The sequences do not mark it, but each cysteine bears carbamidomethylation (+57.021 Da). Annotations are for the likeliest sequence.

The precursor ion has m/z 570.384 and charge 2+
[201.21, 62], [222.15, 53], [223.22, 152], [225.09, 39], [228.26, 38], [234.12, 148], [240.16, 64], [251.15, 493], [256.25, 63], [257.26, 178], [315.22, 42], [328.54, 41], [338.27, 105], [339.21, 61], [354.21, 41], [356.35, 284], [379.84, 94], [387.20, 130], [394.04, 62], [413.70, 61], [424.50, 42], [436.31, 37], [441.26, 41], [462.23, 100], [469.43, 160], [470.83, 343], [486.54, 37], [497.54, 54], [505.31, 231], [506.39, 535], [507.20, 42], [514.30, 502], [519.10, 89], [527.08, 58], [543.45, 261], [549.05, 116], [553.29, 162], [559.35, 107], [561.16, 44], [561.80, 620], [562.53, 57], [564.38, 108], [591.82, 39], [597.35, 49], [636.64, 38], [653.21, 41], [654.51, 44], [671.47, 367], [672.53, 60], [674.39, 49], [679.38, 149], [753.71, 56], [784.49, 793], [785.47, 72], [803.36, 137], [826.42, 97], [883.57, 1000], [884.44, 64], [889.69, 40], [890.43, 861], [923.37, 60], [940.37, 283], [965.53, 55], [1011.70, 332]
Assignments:
- 387.20: y3 +VIR
- 543.45: y5 +GV
- 671.47: y6 +Q
- 784.49: y7 +L
- 883.57: y8 +V
- 1011.70: y9 +K
- 506.39: y9(2+)
- 257.26: b2 +KK
- 356.35: b3 +V
- 469.43: b4 +L
- 597.35: b5 +Q
- 654.51: b6 +G
- 240.16: b2-NH3
- 338.27: b3-H2O
- 561.80: prec-H2O(2+)
- 672.53: y6 13C
- 785.47: y7 13C
- 884.44: y8 13C
Candidate: KKVLQGVVIR, confident, 99%
Modified residues: none | Intensity explained: 48% | Bonds covered: 7 of 9 | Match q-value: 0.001 | Protein: Large ribosomal subunit protein uL14 (rpl-23, P48158) | Organism: Caenorhabditis elegans | Measured neutral mass: 1138.753 Da

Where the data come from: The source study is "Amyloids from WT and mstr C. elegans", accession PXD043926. The sample was obtained from Caenorhabditis elegans. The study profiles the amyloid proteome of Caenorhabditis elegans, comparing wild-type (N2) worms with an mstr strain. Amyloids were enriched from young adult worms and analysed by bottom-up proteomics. Enzymatic digestion was performed using trypsin. Instrument: Orbitrap Fusion Lumos; fragmentation: HCD. Fragments were measured at unit resolution, so match them within 0.5 m/z.